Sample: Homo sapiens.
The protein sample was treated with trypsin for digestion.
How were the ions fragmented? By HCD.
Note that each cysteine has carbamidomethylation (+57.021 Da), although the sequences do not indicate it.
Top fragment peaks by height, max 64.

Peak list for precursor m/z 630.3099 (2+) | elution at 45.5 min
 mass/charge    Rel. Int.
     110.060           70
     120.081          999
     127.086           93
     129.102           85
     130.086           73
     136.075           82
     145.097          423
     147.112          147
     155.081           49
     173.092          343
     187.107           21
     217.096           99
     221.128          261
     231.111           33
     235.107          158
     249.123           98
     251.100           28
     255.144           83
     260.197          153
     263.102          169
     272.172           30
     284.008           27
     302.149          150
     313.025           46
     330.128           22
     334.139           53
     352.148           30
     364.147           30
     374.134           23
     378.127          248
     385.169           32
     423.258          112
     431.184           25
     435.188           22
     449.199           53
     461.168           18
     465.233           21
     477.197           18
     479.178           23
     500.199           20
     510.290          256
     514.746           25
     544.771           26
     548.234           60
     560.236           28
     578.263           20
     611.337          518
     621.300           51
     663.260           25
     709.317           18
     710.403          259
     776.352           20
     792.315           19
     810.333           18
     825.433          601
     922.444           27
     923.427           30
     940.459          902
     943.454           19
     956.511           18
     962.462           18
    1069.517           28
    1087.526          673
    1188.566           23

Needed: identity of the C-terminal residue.
Lysine (K).

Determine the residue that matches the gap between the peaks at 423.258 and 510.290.
Delta = 87.032; match: serine (S) (residue mass 87.032).

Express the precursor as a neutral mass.
The m/z less the proton mass (1.00728), all multiplied by 2, is 1258.605 Da.

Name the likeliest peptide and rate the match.
ATFDN(deam)VTSYLK
Probability correct: 99%
Alternative assignments: -

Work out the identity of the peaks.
{"Imm-F": 120.081, "y1-H2O+": 129.102, "y1-NH3+": 130.086, "Imm-Y": 136.075, "a2+": 145.097, "y1+": 147.112, "b2-H2O+": 155.081, "b2+": 173.092, "TF-CO internal": 221.128, "TF-H2O internal": 231.111, "FD-CO internal": 235.107, "TF internal": 249.123, "SY internal": 251.100, "y2+": 260.197, "FD internal": 263.102, "b3-H2O+": 302.149, "DN(deam)V internal": 330.128, "TSY-H2O internal": 334.139, "TSY internal": 352.148, "TFD internal": 364.147, "FDN(deam) internal": 378.127, "y3+": 423.258, "b4+": 435.188, "TSYL internal": 465.233, "FDN(deam)V internal": 477.197, "TFDN(deam) internal": 479.178, "y4+": 510.290, "y5+": 611.337, "p-H2O++": 621.300, "y6+": 710.403, "y7+": 825.433, "y8-H2O+": 922.444, "y8-NH3+": 923.427, "y8+": 940.459, "y9-H2O+": 1069.517, "y9+": 1087.526, "y10+": 1188.566}